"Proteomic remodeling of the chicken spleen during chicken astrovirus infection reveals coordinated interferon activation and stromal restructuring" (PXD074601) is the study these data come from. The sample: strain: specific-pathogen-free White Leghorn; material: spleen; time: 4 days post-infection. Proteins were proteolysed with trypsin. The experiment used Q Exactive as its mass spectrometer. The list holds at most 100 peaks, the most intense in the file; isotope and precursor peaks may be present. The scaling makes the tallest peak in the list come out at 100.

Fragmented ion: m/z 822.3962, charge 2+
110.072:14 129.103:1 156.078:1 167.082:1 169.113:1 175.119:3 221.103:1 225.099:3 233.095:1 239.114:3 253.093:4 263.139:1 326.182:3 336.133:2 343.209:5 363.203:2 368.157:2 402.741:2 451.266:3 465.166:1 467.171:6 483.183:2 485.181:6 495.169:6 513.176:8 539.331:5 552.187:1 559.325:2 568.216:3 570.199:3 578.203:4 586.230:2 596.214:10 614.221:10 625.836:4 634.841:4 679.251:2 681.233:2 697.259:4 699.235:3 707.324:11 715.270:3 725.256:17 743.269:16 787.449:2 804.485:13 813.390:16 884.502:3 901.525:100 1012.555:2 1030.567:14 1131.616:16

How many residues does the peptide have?
A total of 15 residues.

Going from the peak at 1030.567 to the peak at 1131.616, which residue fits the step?
The difference is 101.049, which corresponds to threonine (T), residue mass 101.048.

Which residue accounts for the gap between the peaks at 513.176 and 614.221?
For a gap of 101.045, the match is threonine (T), with residue mass 101.048.

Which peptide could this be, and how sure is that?
EMDHTEPPPAPVPAR (prob. 99%)

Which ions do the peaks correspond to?
110.072 imm. H | 175.119 y1 | 221.103 HT-H2O internal | 225.099 DH-CO internal | 233.095 a2 | 239.114 HT internal | 253.093 DH internal | 326.182 y3-NH3 | 343.209 y3 | 363.203 PPPA internal | 368.157 HTE internal | 402.741 y8++ | 451.266 y9++ | 483.183 DHTE internal | 485.181 a4 | 495.169 b4-H2O | 513.176 b4 | 539.331 y5 | 559.325 PPPAPV internal | 586.230 a5 | 596.214 b5-H2O | 614.221 b5 | 625.836 y12-H2O++ | 634.841 y12++ | 715.270 a6 | 725.256 b6-H2O | 743.269 b6 | 787.449 y8-NH3 | 813.390 precursor-H2O++ | 884.502 y9-NH3 | 901.525 y9 | 1012.555 y10-H2O | 1030.567 y10 | 1131.616 y11

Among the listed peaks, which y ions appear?
y1, y3, y5, y8, y9, y10, y11 and y12.

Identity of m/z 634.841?
The identity of the m/z 634.841 peak is y12++: the last 12 residues (HTEPPPAPVPAR), charge 2+.